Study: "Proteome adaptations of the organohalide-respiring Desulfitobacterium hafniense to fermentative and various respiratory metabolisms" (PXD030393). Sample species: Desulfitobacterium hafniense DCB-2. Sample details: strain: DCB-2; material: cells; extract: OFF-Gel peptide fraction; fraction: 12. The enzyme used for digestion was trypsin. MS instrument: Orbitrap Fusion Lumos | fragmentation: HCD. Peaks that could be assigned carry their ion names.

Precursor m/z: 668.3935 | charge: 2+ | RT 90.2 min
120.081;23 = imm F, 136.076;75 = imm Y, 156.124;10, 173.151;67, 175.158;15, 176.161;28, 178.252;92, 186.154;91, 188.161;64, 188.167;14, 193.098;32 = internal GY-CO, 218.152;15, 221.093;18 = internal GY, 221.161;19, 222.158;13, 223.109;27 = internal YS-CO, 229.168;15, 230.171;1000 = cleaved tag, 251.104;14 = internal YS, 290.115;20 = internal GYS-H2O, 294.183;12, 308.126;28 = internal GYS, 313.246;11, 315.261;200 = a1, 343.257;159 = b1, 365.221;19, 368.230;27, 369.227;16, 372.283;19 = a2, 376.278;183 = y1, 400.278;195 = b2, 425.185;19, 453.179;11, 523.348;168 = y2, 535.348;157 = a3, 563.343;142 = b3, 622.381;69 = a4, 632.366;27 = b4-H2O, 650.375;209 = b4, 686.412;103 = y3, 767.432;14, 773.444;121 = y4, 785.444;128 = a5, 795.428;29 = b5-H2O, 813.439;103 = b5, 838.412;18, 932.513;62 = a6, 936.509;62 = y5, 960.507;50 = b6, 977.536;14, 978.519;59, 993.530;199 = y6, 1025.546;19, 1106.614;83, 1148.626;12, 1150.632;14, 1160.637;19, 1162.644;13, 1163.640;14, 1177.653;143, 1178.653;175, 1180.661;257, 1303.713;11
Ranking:
- [+229.1629]-LGYSYFK[+229.1629] (confidence 0.99)
Modified residues: a TMT 6/10/11-plex tag on the N-terminus and a TMT 6/10/11-plex tag on K7; Calculated monoisotopic mass: 1334.7640 Da; Mass error: +6.3 ppm; Matched intensity: 72%; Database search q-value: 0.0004; Source protein: Glycerol operon regulatory protein (Dhaf_4386, B8FVI9); Location: 250-256; Neutral mass: 1334.772 Da; Order not shown by the fragments: none